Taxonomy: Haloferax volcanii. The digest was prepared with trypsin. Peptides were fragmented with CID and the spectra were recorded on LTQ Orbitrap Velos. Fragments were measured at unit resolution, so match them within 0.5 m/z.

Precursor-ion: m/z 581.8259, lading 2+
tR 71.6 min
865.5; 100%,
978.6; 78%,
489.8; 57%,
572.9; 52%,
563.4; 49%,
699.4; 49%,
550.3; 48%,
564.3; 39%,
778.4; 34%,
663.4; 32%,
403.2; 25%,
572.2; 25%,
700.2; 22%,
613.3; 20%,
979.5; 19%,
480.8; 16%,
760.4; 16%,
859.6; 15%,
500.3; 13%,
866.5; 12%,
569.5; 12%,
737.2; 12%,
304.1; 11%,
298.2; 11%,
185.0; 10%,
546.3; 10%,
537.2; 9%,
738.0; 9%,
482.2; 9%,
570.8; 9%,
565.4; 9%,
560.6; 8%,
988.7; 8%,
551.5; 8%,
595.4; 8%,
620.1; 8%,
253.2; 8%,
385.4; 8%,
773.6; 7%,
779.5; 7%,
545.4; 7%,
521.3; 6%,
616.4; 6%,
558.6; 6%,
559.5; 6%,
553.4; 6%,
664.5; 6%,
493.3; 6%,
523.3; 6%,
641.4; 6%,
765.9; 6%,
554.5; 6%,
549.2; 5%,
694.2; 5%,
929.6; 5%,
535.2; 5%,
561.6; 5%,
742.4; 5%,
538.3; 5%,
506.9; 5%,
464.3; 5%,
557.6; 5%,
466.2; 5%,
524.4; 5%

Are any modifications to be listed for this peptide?
The answer is no.

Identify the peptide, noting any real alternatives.
ALLSDLFVER
Confidence: high, 99%

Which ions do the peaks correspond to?
- 185.0: b2
- 298.2: b3
- 304.1: y2
- 403.2: y3
- 480.8: y8-H2O++
- 482.2: b5-H2O
- 489.8: y8++
- 500.3: b5
- 546.3: y9++
- 550.3: y4
- 551.5: y4 isotope
- 572.9: precursor-H2O++
- 595.4: b6-H2O
- 613.3: b6
- 663.4: y5
- 664.5: y5 isotope
- 742.4: b7-H2O
- 760.4: b7
- 778.4: y6
- 779.5: y6 isotope
- 859.6: b8
- 865.5: y7
- 866.5: y7 isotope
- 978.6: y8
- 979.5: y8 isotope
- 988.7: b9

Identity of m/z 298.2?
Peak m/z 298.2 -> b3: the first 3 residues (ALL), charge 1+.

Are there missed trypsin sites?
There are none.

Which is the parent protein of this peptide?
MFS transporter (JK351_14810, A0A8T5CEW4), residues 111 to 120; the same sequence is also encoded elsewhere (other genes: 1).

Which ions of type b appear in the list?
b2, b3, b5, b6, b7, b8 and b9.